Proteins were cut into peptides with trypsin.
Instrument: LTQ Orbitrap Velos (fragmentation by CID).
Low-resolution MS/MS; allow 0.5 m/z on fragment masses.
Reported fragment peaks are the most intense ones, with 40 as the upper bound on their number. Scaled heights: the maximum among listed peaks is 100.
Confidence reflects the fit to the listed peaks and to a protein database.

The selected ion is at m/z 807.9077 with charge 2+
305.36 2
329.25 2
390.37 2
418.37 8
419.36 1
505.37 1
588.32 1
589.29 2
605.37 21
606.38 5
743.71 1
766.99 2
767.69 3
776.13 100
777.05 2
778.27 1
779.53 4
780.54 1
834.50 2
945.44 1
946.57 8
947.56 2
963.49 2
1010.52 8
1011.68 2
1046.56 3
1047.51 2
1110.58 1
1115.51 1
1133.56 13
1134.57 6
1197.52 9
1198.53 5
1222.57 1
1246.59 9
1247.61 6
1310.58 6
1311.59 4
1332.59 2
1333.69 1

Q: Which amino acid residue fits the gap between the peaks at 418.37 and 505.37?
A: Observed 87.00, residue mass 87.03, matched to serine (S).

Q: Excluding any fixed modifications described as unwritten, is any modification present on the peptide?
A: Yes. Mods: an iTRAQ 8-plex tag on the N-terminus and oxidation on M3.

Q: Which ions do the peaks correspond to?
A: y3+ +GPR (329.25) | y5+ +YL (605.37) | y7+ +ND (834.50) | y8+ +E (963.49) | y10+ +SM[Oxidation] (1197.52) | b1+ +[iTRAQ8plex]-I (418.37) | b2+ +S (505.37) | b6+ (1010.52) | y8-H2O+ (945.44) | y8-NH3+ (946.57) | a1+ (390.37) | b1+ 13C (419.36) | y5+ 13C (606.38) | y8-NH3+ 13C (947.56) | b6+ 13C (1011.68) | y10+ 13C (1198.53)

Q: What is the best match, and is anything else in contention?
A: [iTRAQ8plex]-ISM[Oxidation]ENDYLGPR
Assignment confidence: firm
Other possibilities: n/a

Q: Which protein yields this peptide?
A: Junction mediating and regulatory protein, p53 cofactor (Jmy, M0R8J3, Rattus norvegicus), residues 390 to 400; the same sequence is also encoded elsewhere (other genes: 1).